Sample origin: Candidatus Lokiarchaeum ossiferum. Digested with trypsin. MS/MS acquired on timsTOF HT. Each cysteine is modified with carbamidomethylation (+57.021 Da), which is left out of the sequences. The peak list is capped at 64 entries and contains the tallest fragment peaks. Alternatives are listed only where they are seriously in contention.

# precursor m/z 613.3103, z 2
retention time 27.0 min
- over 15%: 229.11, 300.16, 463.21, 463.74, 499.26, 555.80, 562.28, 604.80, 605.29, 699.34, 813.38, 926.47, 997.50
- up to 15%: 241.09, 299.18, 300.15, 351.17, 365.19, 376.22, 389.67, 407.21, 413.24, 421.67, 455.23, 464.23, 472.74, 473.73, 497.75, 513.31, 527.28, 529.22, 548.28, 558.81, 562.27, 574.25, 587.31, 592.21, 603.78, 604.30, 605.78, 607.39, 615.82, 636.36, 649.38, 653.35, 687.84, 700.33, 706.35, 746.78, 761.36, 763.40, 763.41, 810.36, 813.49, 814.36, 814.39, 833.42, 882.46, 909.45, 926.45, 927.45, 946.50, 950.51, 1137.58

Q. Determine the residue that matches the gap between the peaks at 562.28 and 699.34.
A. The gap comes to 137.06. The residue that fits is histidine (H), residue mass 137.06.

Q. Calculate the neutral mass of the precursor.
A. Multiplying (m/z − 1.00728) by 2 gives a neutral mass of 1224.606 Da.

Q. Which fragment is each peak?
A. 463.21 (y3 +CQR) | 562.28 (y4 +V) | 699.34 (y5 +H) | 813.38 (y6 +N) | 926.47 (y7 +I) | 463.74 (y7^2) | 997.50 (y8 +A) | 499.26 (y8^2) | 555.80 (y9^2 +L) | 300.16 (b3 +DLA) | 413.24 (b4 +I) | 527.28 (b5 +N) | 763.41 (b7 +HV) | 909.45 (y7-NH3) | 455.23 (y7-NH3^2) | 604.30 (precursor-H2O^2) | 604.80 (precursor-NH3^2)

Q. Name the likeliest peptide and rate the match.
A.
1. DLAINHVCQR - near certain

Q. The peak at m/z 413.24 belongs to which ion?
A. The m/z 413.24 peak is b4, meaning the first 4 residues (DLAI), charge 1+.

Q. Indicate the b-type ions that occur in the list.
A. b3, b4, b5 and b7.

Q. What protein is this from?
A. RNA polymerase-associated protein RapA (NEF87_000478, A0ABY6HLL0), residues 296 to 305.